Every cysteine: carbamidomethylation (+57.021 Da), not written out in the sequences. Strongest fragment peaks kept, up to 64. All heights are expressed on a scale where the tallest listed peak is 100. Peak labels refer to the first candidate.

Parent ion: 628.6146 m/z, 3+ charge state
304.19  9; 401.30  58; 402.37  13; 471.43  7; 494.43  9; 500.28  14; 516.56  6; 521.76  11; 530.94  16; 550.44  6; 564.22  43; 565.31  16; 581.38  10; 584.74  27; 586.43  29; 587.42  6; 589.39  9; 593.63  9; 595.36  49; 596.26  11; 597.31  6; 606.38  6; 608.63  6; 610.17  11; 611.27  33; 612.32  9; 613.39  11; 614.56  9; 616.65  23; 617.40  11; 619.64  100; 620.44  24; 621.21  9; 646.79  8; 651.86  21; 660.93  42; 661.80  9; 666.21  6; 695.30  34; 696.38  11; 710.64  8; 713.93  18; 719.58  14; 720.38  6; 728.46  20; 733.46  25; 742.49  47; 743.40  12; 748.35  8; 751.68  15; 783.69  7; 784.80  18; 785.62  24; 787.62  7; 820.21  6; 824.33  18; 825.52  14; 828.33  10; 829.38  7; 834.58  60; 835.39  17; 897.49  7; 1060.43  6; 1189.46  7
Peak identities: y2 +ER (304.19), y3 +P (401.30), y4 +Y (564.22), y5 +M (695.30), y6 +E (824.33), y7^2 +Y (494.43), y10^2 +REF (710.64), y11^2 +F (783.69), y12^2 +T (834.58), b7 (897.49), b8 +Y (1060.43), b8^2 (530.94), b9 +E (1189.46), b9^2 (595.36), b10^2 +M (660.93), b11^2 +Y (742.49), b8-H2O^2 (521.76), b9-H2O^2 (586.43), b10-H2O^2 (651.86), b11-H2O^2 or b6-NH3 (733.46), y3 iso1 (402.37), y4 iso1 (565.31), y5 iso1 (696.38)
Matches:
- SETFREFYEMYPER, 99%
Mods: none
Formula: C85H118N20O27S
Calculated monoisotopic mass: 1882.8196 Da
Precursor mass error: +1.3 ppm
Matched intensity: 48%
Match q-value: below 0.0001
Measured neutral mass: 1882.822 Da

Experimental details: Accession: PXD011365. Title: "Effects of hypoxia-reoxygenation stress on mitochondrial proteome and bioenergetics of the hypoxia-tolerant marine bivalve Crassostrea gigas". Source species: Magallana gigas. Sample details: material: gill mitochondria; extract: phosphoprotein-enriched mitochondrial proteins. Protein digestion was performed with trypsin. Fragment masses are of low resolution, good to about 0.5 m/z.